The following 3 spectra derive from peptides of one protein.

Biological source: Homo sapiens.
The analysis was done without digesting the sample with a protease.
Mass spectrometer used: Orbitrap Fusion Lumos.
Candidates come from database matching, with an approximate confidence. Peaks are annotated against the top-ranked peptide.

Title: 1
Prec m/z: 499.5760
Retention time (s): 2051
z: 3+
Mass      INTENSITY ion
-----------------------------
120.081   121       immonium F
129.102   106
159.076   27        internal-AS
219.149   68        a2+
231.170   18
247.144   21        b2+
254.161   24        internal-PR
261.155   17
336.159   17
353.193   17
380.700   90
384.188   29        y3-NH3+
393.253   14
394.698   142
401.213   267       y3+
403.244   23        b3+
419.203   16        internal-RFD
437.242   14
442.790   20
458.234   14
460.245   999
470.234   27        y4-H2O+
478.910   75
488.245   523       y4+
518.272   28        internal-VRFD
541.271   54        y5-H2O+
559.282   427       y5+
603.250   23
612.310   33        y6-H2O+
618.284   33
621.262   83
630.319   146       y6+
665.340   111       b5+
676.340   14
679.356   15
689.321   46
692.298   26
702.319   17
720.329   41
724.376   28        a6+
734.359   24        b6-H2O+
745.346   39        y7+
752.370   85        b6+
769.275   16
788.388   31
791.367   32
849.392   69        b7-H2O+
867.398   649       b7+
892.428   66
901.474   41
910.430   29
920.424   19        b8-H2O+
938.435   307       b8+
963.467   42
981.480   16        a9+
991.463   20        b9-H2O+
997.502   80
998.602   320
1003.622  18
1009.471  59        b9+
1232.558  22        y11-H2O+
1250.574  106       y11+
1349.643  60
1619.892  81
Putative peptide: FVRFDSDAASPRE - firm, 99%

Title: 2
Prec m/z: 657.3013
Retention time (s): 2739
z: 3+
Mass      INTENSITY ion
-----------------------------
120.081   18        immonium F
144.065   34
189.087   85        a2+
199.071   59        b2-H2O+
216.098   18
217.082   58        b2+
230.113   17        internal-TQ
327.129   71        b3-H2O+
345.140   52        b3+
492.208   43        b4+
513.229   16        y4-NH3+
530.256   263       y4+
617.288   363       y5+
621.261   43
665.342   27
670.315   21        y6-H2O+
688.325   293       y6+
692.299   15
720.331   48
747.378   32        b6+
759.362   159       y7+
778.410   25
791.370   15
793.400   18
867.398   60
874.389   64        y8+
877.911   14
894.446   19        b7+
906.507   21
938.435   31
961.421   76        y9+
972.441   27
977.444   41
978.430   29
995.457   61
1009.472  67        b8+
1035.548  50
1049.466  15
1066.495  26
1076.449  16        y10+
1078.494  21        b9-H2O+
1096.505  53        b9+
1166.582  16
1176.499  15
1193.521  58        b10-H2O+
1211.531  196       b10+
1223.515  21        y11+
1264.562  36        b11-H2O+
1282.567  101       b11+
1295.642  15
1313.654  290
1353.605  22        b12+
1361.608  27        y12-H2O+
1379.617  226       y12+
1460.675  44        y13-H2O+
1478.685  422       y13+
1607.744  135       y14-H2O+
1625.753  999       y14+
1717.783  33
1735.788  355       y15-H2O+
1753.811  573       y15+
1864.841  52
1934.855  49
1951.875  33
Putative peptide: DTQFVRFDSDAASPREE - firm, 99%
Likely also present: FMEKETPLRY/2 at m/z 657.33, with 778.410: y6+, 906.507: y7+, 1035.548: y8+, 1166.582: y9+

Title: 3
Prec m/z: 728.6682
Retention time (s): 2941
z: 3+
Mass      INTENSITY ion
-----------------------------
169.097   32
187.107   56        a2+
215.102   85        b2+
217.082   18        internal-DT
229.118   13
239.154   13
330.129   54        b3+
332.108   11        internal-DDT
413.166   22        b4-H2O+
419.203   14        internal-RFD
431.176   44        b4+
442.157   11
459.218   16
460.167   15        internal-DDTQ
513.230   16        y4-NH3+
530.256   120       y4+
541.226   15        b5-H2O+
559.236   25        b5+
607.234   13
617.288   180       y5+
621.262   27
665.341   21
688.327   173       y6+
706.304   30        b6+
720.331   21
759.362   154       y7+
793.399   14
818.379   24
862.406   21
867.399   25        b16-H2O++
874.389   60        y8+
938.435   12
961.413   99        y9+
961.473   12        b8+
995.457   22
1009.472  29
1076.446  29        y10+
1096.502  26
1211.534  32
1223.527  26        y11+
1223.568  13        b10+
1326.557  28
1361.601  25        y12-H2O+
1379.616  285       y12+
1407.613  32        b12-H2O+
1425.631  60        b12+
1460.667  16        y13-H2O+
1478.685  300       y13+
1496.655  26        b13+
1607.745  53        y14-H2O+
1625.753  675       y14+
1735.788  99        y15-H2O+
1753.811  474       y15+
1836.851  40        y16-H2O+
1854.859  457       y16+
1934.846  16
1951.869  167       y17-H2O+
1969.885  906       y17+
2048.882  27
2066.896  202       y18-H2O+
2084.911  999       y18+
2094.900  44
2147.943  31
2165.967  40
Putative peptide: VDDTQFVRFDSDAASPREE - firm, 99%

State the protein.
HLA class I histocompatibility antigen, B alpha chain (HLA-B, P01889).

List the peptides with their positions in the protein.
VDDTQFVRFDSDAASPREE (52-70), DTQFVRFDSDAASPREE (54-70), FVRFDSDAASPRE (57-69).

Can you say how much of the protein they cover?
Coverage by residue: 19 of 362 (5%).